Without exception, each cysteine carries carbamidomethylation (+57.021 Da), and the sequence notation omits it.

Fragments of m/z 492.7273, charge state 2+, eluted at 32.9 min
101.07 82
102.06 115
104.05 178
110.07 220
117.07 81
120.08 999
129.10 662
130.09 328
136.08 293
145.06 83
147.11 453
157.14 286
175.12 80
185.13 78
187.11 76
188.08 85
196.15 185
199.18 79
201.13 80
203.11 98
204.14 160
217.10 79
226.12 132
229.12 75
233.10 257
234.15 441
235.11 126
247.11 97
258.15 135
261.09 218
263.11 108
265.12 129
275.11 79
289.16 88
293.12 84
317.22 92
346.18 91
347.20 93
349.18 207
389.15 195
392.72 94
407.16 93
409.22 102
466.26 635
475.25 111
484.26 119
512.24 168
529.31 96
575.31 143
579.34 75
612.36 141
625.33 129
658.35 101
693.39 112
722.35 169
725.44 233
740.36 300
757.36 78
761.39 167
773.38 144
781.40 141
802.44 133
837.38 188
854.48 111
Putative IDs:
#1 FDM[+15.9949]DLAEK	0.99
Modifications: oxidation on M3; Calculated monoisotopic mass: 983.4270 Da; Precursor error: +13.2 ppm; Explained intensity: 35%; Bonds covered: 5 of 7; Observed mass: 983.440 Da; Stretches of unproven order: D4-L5, A6-E7
What each peak is: 102.06 is imm(E); 104.05 is imm(M); 120.08 is imm(F); 129.10 is y1-18; 130.09 is y1-17; 147.11 is y1; 235.11 is a2; 258.15 is y2-18; 263.11 is b2; 347.20 is y3; 575.31 is y5; 658.35 is y6-64; 722.35 is y6; 773.38 is y7-64; 837.38 is y7
Likely co-fragmented peptide: MELSHAIGK, 2+, precursor 493.27. Ions: 204.14 is y2; 261.09 is b2; 317.22 is y3; 612.36 is y6; 725.44 is y7; 854.48 is y8

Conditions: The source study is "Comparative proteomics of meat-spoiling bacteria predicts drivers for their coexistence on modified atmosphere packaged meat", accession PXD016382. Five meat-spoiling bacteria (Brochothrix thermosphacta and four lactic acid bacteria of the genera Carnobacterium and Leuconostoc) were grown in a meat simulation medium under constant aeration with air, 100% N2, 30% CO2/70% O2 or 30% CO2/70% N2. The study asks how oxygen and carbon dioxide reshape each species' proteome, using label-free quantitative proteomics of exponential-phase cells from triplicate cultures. Digestion of the proteins employed trypsin. MS2 spectra: HCD, acquired on Q Exactive HF-X.